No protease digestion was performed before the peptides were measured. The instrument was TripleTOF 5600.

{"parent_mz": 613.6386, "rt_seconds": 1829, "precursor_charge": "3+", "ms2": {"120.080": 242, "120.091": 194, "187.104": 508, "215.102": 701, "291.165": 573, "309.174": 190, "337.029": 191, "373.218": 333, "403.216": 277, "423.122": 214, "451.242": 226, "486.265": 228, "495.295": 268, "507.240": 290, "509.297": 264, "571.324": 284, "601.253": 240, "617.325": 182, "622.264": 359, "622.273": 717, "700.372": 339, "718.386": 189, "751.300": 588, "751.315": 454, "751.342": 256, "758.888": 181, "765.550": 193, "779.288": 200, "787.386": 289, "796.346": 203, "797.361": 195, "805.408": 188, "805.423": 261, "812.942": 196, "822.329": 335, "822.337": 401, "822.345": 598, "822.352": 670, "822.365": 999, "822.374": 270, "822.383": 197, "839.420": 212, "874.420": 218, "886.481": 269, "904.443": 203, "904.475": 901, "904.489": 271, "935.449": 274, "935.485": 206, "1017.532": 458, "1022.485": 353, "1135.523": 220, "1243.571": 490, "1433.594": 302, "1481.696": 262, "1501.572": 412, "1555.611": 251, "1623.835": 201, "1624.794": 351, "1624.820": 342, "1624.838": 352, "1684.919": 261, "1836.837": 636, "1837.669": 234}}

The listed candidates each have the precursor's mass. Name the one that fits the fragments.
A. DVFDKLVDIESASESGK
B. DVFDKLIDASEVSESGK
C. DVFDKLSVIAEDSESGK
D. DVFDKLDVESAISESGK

C - DVFDKLSVIAEDSESGK. Matches among the b and y ions: 5 for A, 7 for B, 11 for C and 5 for D.

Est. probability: 99%
Fragment assignments:
120.08: immonium F
187.10: a2
215.10: b2
291.17: y3
403.22: b7++
507.24: y5
622.26: y6
700.37: b6-H2O
718.39: b6
751.32: y7
787.39: b7-H2O
805.41: b7
822.35: y8
886.48: b8-H2O
904.48: b8
1624.79: y15